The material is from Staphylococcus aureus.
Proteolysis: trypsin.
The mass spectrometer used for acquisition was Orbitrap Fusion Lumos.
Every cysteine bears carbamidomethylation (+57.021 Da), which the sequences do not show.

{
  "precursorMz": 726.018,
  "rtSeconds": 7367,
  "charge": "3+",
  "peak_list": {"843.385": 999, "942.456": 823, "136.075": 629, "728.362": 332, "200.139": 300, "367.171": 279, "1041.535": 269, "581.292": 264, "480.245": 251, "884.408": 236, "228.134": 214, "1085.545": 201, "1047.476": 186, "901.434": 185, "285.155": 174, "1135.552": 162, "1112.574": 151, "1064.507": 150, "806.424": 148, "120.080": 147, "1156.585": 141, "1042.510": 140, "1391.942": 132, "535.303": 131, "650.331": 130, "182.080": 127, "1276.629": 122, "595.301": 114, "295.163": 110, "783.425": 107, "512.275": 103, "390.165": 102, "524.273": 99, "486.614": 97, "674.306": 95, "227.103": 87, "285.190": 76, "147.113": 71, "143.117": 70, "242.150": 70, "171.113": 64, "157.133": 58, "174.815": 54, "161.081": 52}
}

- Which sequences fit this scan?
  NLGINPEYYAVVDFTGFEK (probable)

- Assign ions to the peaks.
  147.113 [y1 +K], 480.245 [y4 +GFE], 581.292 [y5 +T], 728.362 [y6 +F], 843.385 [y7 +D], 942.456 [y8 +V], 1041.535 [y9 +V], 1112.574 [y10 +A], 228.134 [b2 +NL], 285.155 [b3 +G], 512.275 [b5 +IN], 901.434 [b8 +PEY], 1064.507 [b9 +Y], 1135.552 [b10 +A], 884.408 [b8-17], 1047.476 [b9-17], 200.139 [a2], 143.117 [int LG-28], 171.113 [int LG], 227.103 [int PE], 390.165 [int PEY], 120.080 [imm(F)], 136.075 [imm(Y)]